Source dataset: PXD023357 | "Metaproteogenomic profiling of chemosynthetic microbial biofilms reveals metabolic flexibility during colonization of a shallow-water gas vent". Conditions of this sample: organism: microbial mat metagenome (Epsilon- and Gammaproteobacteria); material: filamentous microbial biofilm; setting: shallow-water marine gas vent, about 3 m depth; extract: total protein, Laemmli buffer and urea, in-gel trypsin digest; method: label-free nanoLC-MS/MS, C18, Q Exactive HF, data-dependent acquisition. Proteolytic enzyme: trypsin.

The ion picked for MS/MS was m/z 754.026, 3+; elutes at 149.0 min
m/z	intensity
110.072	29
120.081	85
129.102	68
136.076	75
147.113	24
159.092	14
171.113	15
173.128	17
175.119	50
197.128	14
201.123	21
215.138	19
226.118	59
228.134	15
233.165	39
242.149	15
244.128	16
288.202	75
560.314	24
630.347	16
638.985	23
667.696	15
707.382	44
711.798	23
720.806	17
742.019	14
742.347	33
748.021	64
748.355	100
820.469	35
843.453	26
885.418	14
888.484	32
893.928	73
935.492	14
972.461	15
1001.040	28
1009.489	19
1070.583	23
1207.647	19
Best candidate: ETDKPFLMPVEDIFSIQGR, carrying a calcium ion in place of two protons (+37.947 Da) at an undetermined site
Confidence in the match: 0.40
Also possible: something unlisted, 0.60
Fragment assignments: 120.081 [Imm-F] | 173.128 [SI-CO internal] | 175.119 [y1] | 197.128 [PV internal] | 201.123 [SI internal] | 242.149 [IQ internal] | 244.128 [DK internal] | 560.314 [y5] | 638.985 [y16+++] | 707.382 [y6] | 711.798 [b12-H2O++] | 720.806 [b12++] | 748.021 [precursor-H2O+++] | 748.355 [precursor-NH3+++] | 820.469 [y7] | 885.418 [y15-NH3++] | 893.928 [y15++] | 935.492 [y8]